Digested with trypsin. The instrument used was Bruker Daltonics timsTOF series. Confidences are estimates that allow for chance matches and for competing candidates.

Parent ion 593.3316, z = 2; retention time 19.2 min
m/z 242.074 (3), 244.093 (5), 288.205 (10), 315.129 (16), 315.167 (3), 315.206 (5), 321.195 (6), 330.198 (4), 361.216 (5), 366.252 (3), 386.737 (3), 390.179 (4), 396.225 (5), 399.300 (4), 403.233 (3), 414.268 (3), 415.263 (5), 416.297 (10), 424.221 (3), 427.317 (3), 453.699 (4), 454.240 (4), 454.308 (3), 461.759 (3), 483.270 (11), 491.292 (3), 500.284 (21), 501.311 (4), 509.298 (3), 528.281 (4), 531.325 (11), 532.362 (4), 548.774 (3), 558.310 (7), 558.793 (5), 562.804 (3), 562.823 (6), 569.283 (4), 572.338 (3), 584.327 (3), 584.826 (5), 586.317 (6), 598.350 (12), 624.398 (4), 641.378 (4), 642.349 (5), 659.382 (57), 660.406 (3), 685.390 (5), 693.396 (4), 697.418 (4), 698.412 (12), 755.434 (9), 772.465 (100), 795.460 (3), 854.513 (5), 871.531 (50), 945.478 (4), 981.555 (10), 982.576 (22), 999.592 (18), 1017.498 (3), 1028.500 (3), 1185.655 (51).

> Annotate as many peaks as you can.
288.205 [y2], 416.297 [y3], 531.325 [y4], 659.382 [y5], 330.198 [y5^2], 772.465 [y6], 386.737 [y6^2], 871.531 [y7], 999.592 [y8], 315.129 [b3], 641.378 [y5-H2O], 642.349 [y5-NH3], 755.434 [y6-NH3], 854.513 [y7-NH3], 491.292 [y8-H2O^2], 584.327 [p-H2O^2], 1185.655 [p], 244.093 [int DQ]

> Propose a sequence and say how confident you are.
ADQVLQDKLR, probability 0.99